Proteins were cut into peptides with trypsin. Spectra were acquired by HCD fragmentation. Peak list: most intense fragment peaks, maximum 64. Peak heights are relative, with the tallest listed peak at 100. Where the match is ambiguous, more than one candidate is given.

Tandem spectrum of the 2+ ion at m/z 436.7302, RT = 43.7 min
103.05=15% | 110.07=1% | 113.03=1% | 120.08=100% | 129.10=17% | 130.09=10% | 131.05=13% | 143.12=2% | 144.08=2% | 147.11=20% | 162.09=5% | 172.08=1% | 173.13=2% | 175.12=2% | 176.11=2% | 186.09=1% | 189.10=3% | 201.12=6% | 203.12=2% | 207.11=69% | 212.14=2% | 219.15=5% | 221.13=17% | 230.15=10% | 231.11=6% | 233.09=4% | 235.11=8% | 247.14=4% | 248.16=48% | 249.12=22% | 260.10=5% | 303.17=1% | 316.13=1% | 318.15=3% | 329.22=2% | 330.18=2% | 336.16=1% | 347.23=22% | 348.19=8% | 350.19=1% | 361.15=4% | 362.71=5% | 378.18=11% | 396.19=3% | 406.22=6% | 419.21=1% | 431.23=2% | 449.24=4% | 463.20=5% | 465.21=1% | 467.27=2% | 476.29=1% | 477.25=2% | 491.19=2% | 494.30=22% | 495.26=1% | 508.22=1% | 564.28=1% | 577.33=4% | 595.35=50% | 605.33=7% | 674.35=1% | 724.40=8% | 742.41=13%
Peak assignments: 120.08 [Imm-F] | 595.35 [y5] | 248.16 [y2] | 494.30 [y4] | 347.23 [y3] | 249.12 [internal FT] | 147.11 [y1] | 221.13 [internal FT-CO] | 129.10 [y1-H2O] | 103.05 [a1] | 131.05 [b1] | 742.41 [y6] | 378.18 [internal FTF-H2O] | 130.09 [y1-NH3] | 230.15 [y2-H2O] | 348.19 [internal TFV] | 724.40 [y6-H2O] | 201.12 [internal VT] | 231.11 [internal FT-H2O] | 260.10 [b2-H2O] | 362.71 [y6-H2O++] | 219.15 [internal FV-CO] | 577.33 [y5-H2O] | 361.15 [b3-H2O] | 449.24 [internal TFVT] | 247.14 [internal FV] | 396.19 [internal FTF] | 329.22 [y3-H2O] | 330.18 [internal TFV-H2O] | 173.13 [internal VT-CO] | 476.29 [y4-H2O] | 495.26 [internal FTFV] | 508.22 [b4-H2O]
Likeliest peptide: (carb)-SFTFVTK (prob. 90%)
Share of listed intensity explained: 76%
Residues whose order the peaks leave open: none